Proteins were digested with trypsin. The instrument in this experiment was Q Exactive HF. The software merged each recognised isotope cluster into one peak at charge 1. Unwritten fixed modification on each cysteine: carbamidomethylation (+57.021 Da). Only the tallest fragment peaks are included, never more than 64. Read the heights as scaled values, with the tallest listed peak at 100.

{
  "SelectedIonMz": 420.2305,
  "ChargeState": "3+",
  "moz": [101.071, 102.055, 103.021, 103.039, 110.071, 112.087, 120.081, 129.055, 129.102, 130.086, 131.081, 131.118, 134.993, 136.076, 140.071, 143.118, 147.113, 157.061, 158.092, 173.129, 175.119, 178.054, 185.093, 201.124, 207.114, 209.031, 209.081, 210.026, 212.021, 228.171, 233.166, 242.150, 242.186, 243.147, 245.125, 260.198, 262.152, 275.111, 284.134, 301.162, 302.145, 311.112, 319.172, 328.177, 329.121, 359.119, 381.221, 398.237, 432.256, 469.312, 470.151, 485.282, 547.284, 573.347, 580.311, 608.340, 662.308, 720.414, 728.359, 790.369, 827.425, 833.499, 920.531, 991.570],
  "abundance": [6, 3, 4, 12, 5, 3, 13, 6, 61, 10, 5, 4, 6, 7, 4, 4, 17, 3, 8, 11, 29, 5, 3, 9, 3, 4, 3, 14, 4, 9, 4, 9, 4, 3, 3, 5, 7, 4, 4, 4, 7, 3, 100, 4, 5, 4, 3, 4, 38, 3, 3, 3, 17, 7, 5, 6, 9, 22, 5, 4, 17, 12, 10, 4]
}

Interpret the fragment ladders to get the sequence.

The neutral mass calculated from the precursor m/z 420.2305 and charge 3+ is 1257.670 Da.

y ions: C-terminus first, starting mass water plus a proton (19.018):
y1 175.119: +156.101 = R
y2 262.152: +87.033 = S
y3 319.172: +57.020 = G
y4 432.256: +113.084 = L/I
y5 547.284: +115.028 = D
y6 662.308: +115.024 = D
y7 790.369: +128.061 = Q
Intact peptide (MH+) less the final y ion: 468.31 = a gap (residues unknown)

b ladder (N-terminus first), start = proton (1.007):
b2 228.171: +227.164 = perhaps K + V (order unknown)
b4 469.312: +241.141 = perhaps L/I + Q (order unknown)
b? 827.425: +358.113 = a gap (residues unknown)

These steps get as far as {227.164}{241.141}QDDLGSR, leaving the gaps open. Any L could be I.

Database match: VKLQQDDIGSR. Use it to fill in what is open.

227.164 = VK (calculated 227.163)
241.141 = LQ (calculated 241.143)
Whole peptide: calculated 1257.668 Da, measured 1257.670.

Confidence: very high
Peak labels: Q immonium at 101.07, R-NH3 immonium at 112.09, y1-NH3 at 158.09, y1 at 175.12, b2 at 228.17, int(LQ) at 242.15, int(KL) at 242.19, y2-NH3 at 245.13, y2 at 262.15, y3-H2O at 301.16, y3-NH3 at 302.15, y3 at 319.17, int(QDD) at 359.12, y4 at 432.26, b4 at 469.31, y5 at 547.28, y10++ at 580.31, y6 at 662.31, y7 at 790.37, b7 at 827.43